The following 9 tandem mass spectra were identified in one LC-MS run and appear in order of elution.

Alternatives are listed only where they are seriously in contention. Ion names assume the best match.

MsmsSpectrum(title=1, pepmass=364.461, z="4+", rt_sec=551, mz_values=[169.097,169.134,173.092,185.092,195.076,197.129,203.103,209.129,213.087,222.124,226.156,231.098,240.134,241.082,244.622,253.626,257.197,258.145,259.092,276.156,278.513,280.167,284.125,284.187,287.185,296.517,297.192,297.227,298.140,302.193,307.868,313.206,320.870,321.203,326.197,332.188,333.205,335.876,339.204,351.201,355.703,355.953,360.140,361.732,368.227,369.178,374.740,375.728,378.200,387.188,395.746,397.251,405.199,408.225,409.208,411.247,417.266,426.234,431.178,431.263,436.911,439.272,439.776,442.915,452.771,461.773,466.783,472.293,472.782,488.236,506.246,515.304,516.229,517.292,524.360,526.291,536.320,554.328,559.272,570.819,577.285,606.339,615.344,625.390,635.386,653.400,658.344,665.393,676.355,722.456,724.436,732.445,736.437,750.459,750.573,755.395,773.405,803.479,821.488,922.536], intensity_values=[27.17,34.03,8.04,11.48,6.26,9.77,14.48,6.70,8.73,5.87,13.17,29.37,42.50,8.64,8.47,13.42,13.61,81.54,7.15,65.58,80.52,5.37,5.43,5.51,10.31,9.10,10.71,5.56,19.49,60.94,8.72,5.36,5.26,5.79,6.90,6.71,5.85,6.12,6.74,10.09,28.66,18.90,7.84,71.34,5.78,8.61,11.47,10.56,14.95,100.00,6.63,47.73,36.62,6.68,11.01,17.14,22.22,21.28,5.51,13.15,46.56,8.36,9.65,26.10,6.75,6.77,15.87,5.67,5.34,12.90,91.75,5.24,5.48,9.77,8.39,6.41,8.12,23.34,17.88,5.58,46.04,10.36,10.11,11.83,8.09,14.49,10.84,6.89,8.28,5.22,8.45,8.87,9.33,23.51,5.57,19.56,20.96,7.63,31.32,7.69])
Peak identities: 387.188 y3-H2O+ | 506.246 y4+ | 258.145 y2-H2O+ | 276.156 y2+ | 436.911 b12+++ | 577.285 y5+ | 405.199 y3+ | 169.134 int PV-CO | 231.098 int TE | 169.097 int PA | 442.915 y12+++ | 554.328 b5+ | 426.234 b4+ | 773.405 y7+ | 755.395 y7-H2O+ | 298.140 int PAE | 559.272 y5-H2O+ | 466.783 b9-NH3++ | 378.200 y7-H2O++ | 203.103 y3++ | 257.197 int KK | 253.626 y4++ | 226.156 b2+ | 431.263 b8-NH3++ | 488.236 y4-H2O+ | 409.208 b4-NH3+ | 658.344 y6-H2O+ | 297.192 b3+ | 606.339 y11-H2O++ | 615.344 y11++ | 197.129 int PV | 439.776 b8++ | 213.087 int TE-H2O | 241.082 int EE-H2O | 244.622 y4-H2O++ | 676.355 y6+ | 536.320 b5-H2O+ | 173.092 int AT | 360.140 int TEE | 259.092 int EE | 665.393 b6-NH3+ | 209.129 b2-NH3+ | 408.225 b4-H2O+ | 333.205 b6-NH3++ | 570.819 y10-H2O++ | 431.178 int ATEE | 280.167 b3-NH3+ | 515.304 y9++
Leading candidate: KPAEKKPVATEEK - 99%
Elemental formula: C64H111N17O21; Calculated monoisotopic mass: 1453.8140 Da

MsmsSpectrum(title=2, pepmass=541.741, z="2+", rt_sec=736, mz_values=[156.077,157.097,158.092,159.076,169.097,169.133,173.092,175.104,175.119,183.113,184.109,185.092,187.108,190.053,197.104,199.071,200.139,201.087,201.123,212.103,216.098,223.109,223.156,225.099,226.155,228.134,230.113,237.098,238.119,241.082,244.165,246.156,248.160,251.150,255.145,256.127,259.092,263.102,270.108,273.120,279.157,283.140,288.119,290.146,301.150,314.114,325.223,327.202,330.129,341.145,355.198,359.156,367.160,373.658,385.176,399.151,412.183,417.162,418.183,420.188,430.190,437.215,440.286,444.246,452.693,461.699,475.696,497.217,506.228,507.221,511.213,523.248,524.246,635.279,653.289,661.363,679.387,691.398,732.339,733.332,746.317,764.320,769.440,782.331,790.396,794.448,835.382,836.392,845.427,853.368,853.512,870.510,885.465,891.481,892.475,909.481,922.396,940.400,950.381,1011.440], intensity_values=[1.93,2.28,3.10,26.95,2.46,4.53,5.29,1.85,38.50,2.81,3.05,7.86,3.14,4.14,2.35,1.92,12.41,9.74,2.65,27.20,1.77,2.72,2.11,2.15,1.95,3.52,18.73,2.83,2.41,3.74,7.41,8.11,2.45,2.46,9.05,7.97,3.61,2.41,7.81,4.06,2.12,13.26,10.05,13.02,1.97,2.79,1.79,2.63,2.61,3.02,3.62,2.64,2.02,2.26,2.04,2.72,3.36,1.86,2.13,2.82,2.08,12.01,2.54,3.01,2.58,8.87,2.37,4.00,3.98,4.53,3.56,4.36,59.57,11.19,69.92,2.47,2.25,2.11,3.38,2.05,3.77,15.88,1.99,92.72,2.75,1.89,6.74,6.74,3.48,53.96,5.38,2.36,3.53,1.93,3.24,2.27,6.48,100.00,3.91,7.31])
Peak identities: 940.400 y8+ | 782.331 y6+ | 653.289 y5+ | 524.246 y4+ | 853.368 y7+ | 175.119 y1+ | 212.103 b3-H2O+ | 159.076 int AS | 230.113 b3+ | 764.320 y6-H2O+ | 283.140 b4-H2O+ | 290.146 y2+ | 437.215 y3+ | 635.279 y5-H2O+ | 288.119 int SAE | 201.087 int AE | 461.699 y8-H2O++ | 270.108 int SAE-H2O | 1011.440 y9+ | 922.396 y8-H2O+ | 173.092 int AE-CO | 507.221 y4-NH3+ | 273.120 y2-NH3+ | 497.217 y9-H2O++ | 241.082 int EE-H2O | 259.092 int EE | 412.183 b5-H2O+ | 158.092 y1-NH3+ | 420.188 y3-NH3+ | 359.156 int ASAE | 330.129 int AEE | 263.102 int FD | 418.183 y7-H2O++ | 430.190 b5+ | 301.150 b4+ | 417.162 int SAEE
Leading candidate: AASAEESFDR - 99%
Elemental formula: C44H67N13O19; Calculated monoisotopic mass: 1081.4676 Da

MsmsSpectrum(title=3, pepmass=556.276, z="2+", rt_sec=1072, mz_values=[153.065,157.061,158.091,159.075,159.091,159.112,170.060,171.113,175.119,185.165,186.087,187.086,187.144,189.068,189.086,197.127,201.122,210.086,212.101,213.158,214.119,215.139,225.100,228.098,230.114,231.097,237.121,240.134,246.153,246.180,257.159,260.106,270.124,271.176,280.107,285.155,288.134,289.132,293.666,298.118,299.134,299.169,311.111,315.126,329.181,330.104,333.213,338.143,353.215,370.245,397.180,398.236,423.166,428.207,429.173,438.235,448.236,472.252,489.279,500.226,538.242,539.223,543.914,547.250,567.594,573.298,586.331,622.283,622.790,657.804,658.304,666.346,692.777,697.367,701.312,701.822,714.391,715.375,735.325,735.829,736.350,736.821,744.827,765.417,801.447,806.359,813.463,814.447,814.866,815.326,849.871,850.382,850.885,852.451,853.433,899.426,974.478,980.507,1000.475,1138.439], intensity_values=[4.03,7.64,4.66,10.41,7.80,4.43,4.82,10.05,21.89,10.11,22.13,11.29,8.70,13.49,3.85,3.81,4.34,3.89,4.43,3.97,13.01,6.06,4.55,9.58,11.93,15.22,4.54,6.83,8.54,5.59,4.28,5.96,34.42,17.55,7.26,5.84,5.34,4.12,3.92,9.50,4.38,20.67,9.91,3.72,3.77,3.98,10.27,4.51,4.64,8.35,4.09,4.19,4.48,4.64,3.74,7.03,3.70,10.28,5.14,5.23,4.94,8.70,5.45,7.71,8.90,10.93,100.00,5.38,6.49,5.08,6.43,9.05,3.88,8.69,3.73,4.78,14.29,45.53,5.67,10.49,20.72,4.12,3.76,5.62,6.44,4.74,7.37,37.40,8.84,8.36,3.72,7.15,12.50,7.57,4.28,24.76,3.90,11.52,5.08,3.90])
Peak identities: 189.068 b2+ | 980.507 y9+ | 666.346 y5+ | 852.451 y7+ | 438.235 y3+ | 260.106 b3+ | 765.417 y6+ | 257.159 y2-H2O+
Leading candidate: MGASVDIYQK - 90%
Elemental formula: C48H78N12O16S; Calculated monoisotopic mass: 1110.5379 Da

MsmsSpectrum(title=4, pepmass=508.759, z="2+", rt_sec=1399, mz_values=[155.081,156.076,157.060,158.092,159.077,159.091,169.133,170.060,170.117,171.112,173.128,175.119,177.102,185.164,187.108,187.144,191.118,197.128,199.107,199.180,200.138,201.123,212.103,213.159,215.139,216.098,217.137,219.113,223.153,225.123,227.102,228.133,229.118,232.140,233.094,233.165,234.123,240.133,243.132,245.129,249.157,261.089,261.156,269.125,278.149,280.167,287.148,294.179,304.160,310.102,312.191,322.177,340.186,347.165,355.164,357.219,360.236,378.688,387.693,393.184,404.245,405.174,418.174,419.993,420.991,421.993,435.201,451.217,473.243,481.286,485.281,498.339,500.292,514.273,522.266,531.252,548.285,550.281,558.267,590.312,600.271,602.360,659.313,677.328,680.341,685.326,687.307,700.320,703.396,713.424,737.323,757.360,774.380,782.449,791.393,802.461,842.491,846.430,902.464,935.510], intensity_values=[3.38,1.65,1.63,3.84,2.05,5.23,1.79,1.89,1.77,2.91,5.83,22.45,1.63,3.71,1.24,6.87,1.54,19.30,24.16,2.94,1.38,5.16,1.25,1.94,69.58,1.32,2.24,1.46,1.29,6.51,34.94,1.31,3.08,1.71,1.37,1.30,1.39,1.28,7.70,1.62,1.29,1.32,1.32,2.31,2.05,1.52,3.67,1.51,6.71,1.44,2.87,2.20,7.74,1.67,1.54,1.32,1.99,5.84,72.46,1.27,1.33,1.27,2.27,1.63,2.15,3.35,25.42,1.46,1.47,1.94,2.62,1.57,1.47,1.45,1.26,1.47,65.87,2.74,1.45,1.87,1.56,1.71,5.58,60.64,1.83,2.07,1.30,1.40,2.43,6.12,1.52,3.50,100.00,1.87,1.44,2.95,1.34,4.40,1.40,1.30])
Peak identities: 774.380 y6+ | 387.693 y6++ | 215.139 a2+ | 548.285 y4+ | 677.328 y5+ | 227.102 int PE | 435.201 y3+ | 199.107 int PE-CO | 175.119 y1+ | 340.186 b3+ | 243.132 b2+ | 304.160 y2+ | 225.123 b2-H2O+ | 378.688 y6-H2O++ | 659.313 y5-H2O+ | 158.092 y1-NH3+ | 757.360 y6-NH3+ | 312.191 a3+ | 418.174 y3-NH3+ | 322.177 b3-H2O+ | 600.271 int PEIME | 451.217 b4-H2O+ | 233.094 int ME-CO | 261.089 int ME
Leading candidate: ELPEIMER - 99%
Elemental formula: C43H73N11O15S; Calculated monoisotopic mass: 1015.5008 Da

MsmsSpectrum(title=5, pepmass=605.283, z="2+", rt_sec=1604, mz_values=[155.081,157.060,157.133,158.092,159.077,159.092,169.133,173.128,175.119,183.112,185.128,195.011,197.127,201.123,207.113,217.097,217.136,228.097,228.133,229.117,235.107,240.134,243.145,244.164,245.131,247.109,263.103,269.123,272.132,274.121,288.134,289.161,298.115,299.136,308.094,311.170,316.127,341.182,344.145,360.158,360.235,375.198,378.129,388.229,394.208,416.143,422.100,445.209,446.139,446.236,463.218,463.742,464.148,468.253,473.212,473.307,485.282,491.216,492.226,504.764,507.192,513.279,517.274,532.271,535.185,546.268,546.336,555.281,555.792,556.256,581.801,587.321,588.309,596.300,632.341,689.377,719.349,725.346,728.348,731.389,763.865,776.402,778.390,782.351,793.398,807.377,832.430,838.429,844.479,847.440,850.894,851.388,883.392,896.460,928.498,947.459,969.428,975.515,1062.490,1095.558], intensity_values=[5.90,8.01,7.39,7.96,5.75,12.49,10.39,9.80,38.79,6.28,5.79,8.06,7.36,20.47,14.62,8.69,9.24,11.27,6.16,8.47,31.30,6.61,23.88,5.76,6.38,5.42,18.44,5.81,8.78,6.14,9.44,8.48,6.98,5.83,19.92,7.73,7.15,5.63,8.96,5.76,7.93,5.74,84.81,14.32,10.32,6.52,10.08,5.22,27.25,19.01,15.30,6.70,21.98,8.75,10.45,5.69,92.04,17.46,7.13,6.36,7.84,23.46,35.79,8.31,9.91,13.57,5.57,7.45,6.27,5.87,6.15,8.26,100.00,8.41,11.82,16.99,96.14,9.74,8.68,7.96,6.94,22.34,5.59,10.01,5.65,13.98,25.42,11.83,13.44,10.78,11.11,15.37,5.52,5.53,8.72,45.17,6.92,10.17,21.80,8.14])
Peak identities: 588.309 y6+ | 719.349 y7+ | 378.129 b3+ | 947.459 y9+ | 175.119 y1+ | 517.274 y5+ | 235.107 a2+ | 832.430 y8+ | 1062.490 y10+ | 446.236 y4+ | 263.103 b2+ | 491.216 b4+ | 463.218 a4+ | 344.145 int DDL | 158.092 y1-NH3+ | 274.121 int MAA | 360.158 int DLM | 375.198 y3+
Leading candidate: FDDLMAAAAER - 99%
Elemental formula: C51H80N14O18S; Calculated monoisotopic mass: 1208.5496 Da

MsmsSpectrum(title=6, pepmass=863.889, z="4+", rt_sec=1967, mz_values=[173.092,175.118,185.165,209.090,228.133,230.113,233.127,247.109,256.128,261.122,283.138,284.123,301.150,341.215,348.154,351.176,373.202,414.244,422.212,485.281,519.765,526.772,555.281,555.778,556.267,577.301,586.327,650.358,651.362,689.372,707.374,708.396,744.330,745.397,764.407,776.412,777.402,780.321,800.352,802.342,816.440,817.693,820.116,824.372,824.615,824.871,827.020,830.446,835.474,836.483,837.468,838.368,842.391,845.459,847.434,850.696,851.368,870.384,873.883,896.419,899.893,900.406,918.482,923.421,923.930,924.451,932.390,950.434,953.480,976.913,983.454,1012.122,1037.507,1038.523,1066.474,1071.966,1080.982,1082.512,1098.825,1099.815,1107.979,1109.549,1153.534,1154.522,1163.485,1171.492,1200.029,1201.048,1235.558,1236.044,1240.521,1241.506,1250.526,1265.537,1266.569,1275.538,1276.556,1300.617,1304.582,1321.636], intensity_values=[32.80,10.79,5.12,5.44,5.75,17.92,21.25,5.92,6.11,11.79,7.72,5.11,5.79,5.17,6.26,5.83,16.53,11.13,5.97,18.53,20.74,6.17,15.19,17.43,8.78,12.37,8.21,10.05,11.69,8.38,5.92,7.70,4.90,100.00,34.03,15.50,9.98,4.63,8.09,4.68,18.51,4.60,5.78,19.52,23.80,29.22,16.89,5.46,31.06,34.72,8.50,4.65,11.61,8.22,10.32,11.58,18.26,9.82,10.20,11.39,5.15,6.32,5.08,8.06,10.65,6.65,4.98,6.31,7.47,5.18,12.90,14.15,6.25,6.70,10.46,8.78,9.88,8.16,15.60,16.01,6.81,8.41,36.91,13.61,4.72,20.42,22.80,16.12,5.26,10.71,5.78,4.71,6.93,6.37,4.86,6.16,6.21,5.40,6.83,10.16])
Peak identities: 745.397 y7+ | 1200.029 y21++ | 824.372 y30++++ | 816.440 y8+ | 373.202 y7++ | 1098.825 y30+++ | 1012.122 y28+++ | 983.454 b10+ | 577.301 y5+ | 842.391 y15++ | 414.244 y4+ | 175.118 y1+ | 1066.474 y29+++ | 800.352 y21+++ | 953.480 y9+ | 1250.526 b23++ | 348.154 int PYS | 256.128 b3+ | 228.133 a3+ | 1235.558 y22++ | 899.893 y16++ | 1241.506 b23-H2O++
Leading candidate: SAPYSSGPVHAPESTWDHDMFAEHAPAYPAAR - 90%
Elemental formula: C154H214N42O48S; Calculated monoisotopic mass: 3451.5316 Da

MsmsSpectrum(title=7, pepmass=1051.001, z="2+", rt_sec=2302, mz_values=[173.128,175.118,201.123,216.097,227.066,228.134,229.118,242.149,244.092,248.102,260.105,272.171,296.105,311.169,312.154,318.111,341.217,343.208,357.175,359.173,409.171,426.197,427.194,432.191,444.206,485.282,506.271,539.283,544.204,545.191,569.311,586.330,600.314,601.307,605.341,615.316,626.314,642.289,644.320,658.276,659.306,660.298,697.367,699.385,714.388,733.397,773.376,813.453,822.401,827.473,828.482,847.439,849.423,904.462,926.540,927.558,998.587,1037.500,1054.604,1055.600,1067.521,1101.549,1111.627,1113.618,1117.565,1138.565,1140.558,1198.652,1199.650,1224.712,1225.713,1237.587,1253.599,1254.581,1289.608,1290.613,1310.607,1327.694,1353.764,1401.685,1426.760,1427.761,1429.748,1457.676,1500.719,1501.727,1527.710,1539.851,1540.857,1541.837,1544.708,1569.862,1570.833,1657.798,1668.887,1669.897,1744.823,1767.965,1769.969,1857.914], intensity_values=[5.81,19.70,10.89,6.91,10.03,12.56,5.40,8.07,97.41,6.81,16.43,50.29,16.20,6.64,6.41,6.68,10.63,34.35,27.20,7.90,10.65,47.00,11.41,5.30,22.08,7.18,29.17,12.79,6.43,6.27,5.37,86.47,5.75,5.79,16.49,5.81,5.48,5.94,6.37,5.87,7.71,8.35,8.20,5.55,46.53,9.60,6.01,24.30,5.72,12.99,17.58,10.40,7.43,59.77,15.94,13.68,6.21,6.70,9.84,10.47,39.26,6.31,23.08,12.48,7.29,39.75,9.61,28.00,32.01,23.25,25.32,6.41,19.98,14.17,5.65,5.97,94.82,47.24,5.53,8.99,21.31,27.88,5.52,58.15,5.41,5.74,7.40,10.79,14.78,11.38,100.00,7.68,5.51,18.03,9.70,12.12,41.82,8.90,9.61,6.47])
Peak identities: 1544.708 y14+ | 244.092 b2+ | 1310.607 y12+ | 904.462 y8+ | 1457.676 y13+ | 272.171 y2+ | 426.197 b4-H2O+ | 1744.823 y16+ | 1138.565 y10+ | 1067.521 y9+ | 343.208 y3+ | 506.271 y4+ | 357.175 b3+ | 444.206 b4+ | 175.118 y1+ | 1657.798 y15+ | 605.341 y5+ | 539.283 b5-H2O+ | 228.134 int QV | 201.123 int IS | 847.439 y7+ | 227.066 b2-NH3+ | 733.397 y6+ | 242.149 int QI | 216.097 a2+ | 1857.914 y17+ | 644.320 b6+ | 773.376 b7-H2O+ | 173.128 int IS-CO | 626.314 b6-H2O+
Leading candidate: DQISLSFGDAYGNQVYAPR - 99%
Elemental formula: C93H137N25O31; Calculated monoisotopic mass: 2099.9912 Da

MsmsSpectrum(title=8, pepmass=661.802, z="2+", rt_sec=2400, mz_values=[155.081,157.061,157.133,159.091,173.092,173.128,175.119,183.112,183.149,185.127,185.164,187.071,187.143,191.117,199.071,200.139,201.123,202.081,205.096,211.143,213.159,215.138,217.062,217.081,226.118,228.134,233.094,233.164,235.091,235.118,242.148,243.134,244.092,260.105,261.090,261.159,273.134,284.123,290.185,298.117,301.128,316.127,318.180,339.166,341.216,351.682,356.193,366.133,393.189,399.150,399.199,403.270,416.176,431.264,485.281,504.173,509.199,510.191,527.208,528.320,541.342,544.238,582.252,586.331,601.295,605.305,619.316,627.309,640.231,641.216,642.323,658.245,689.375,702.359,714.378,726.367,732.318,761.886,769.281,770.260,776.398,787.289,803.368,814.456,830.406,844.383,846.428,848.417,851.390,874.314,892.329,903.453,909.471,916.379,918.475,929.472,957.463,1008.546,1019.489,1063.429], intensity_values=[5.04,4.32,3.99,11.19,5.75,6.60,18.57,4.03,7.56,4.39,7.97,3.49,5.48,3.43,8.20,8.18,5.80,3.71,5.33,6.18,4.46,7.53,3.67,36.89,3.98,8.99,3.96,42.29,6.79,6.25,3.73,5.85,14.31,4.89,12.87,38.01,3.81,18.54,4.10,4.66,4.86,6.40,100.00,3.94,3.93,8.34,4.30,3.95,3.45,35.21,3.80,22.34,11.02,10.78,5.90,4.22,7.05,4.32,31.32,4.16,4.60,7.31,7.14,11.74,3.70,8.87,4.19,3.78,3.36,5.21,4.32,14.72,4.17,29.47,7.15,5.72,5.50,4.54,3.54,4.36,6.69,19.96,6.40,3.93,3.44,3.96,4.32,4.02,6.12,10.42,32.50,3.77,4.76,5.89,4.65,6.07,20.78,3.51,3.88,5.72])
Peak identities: 318.180 b3+ | 233.164 a2+ | 261.159 b2+ | 217.081 y2-H2O+ | 399.150 int PGED | 892.329 y8+ | 527.208 int PGEDQ | 403.270 a4+ | 957.463 b9+ | 284.123 int PGE | 658.245 int PGEDQM | 431.264 b4+ | 874.314 y8-H2O+ | 714.378 b7+ | 235.091 y2+ | 929.472 a9+ | 504.173 int EDQM | 528.320 b5+ | 290.185 a3+ | 366.133 y3+
Leading candidate: IFGLPGEDQMES - 99%
Elemental formula: C57H87N13O21S; Calculated monoisotopic mass: 1321.5860 Da

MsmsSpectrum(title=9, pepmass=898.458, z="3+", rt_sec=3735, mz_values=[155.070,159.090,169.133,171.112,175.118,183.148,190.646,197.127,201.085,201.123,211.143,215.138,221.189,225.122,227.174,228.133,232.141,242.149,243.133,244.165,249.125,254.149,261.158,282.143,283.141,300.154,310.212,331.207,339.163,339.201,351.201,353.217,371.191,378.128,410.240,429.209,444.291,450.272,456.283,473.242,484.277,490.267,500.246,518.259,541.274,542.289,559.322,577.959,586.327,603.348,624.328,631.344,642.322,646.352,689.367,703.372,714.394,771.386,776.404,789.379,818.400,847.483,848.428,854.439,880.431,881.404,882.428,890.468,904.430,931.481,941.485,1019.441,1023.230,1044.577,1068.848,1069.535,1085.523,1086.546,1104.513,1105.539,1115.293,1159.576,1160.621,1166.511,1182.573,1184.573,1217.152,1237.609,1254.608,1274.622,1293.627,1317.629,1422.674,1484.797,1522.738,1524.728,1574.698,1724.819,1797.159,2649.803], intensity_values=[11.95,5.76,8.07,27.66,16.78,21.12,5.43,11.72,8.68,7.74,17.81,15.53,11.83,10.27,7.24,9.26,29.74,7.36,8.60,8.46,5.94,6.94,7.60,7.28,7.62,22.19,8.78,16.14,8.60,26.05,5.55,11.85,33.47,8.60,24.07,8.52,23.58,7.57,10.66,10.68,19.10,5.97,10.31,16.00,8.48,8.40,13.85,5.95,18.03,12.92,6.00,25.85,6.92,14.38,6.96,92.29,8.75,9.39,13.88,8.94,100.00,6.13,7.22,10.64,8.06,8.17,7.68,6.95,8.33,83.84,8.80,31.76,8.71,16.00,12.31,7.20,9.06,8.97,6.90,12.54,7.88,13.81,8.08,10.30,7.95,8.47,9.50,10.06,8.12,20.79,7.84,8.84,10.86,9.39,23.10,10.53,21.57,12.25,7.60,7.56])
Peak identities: 818.400 y8+ | 703.372 y7+ | 931.481 y9+ | 371.191 b4+ | 232.141 y2+ | 171.112 b2+ | 339.201 int PIQ | 631.344 b6+ | 410.240 int PIQA | 444.291 y4+ | 1522.738 y14+ | 300.154 b3+ | 183.148 int PI-CO | 1274.622 y12+ | 484.277 b5+ | 211.143 int PI | 175.118 y1+ | 331.207 y3+ | 1044.577 y10+ | 215.138 int IE-CO | 646.352 y6+ | 559.322 y5+ | 603.348 a6+ | 1105.539 y20++ | 1724.819 y16+ | 456.283 a5+ | 225.122 int IE-H2O | 201.085 int EA | 243.133 int IE | 378.128 int FDD | 542.289 y5-NH3+ | 261.158 int LF | 242.149 int IQ | 282.143 b3-H2O+ | 227.174 int IL | 249.125 int TF
Leading candidate: GIEALFPIQAMTFDDILDGSDLVGR - 99%
Elemental formula: C120H189N29O39S; Calculated monoisotopic mass: 2692.3418 Da

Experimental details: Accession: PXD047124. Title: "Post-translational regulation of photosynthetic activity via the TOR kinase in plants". The sample was obtained from Nicotiana benthamiana. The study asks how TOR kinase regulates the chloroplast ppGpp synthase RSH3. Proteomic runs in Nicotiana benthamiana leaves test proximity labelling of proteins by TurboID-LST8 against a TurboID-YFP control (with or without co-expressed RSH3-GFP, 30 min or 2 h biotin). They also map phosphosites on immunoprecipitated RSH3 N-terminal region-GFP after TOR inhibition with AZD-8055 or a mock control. Sample details: material: leaf; treatment: AZD-8055 (TOR inhibitor); dose: 10 µM. Enzymatic digestion was performed using trypsin. The instrument in this experiment was Q Exactive; ions were fragmented by HCD.